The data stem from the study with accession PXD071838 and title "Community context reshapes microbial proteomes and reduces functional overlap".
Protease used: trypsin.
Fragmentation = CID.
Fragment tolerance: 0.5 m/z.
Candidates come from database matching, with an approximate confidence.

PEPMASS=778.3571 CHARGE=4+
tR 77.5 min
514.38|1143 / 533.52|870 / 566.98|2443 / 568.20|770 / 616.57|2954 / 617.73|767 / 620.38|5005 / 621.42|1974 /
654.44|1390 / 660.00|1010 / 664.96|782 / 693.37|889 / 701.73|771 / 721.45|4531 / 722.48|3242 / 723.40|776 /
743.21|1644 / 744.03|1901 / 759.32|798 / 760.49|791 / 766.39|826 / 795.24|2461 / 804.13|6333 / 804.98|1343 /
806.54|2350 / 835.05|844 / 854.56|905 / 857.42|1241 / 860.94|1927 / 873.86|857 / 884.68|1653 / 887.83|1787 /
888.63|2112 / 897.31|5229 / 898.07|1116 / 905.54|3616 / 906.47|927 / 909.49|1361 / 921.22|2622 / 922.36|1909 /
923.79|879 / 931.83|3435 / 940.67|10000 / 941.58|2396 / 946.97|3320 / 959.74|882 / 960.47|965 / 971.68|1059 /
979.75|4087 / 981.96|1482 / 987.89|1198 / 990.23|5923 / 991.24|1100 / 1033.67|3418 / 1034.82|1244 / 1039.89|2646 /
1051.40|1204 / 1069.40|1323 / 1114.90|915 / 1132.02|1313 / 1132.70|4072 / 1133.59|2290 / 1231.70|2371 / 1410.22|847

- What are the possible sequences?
  VADDLYEVQVVSWYDNENSYTSQMVR, 0.99

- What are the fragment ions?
  533.52,y4+
620.38,y5+
721.45,y6+
884.68,y7+
971.68,y8+
664.96,y11++
804.13,y13++
897.31,y14++
940.67,y15++
990.23,y16++
1039.89,y17++
514.38,b5+
806.54,b7+
905.54,b8+
1033.67,b9+
1132.70,b10+
1231.70,b11+
744.03,b13-H2O++
1410.22,b24-H2O++
621.42,y5+ iso1
906.47,b8+ iso1
1034.82,b9+ iso1
1133.59,b10+ iso1

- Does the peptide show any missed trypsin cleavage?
  Zero.

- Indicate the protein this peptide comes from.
  Glyceraldehyde-3-phosphate dehydrogenase (SAMN02745229_03712, A0A1M6EF42, Butyrivibrio fibrisolvens), residues 309 to 334 (shared; other genes: 1).